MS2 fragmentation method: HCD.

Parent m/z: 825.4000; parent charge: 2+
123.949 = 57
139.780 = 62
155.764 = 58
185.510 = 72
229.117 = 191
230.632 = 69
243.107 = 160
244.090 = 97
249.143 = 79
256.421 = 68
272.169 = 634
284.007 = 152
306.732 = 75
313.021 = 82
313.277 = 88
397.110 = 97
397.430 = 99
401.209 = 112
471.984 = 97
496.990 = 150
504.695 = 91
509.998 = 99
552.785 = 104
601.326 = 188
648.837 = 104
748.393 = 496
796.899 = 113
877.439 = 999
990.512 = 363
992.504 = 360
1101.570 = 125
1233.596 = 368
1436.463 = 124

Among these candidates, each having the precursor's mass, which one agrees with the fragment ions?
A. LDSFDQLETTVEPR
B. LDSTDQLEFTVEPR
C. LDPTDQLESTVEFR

Answer: B
Series b and y, matched ions: 4 for A, 8 for B and 1 for C.

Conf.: very strong, 99%
Peak assignments:
229.117: b2
244.090: int DQ
272.169: y2
401.209: y3
601.326: y5
748.393: y6
877.439: y7
990.512: y8
1101.570: y9-NH3
1233.596: y10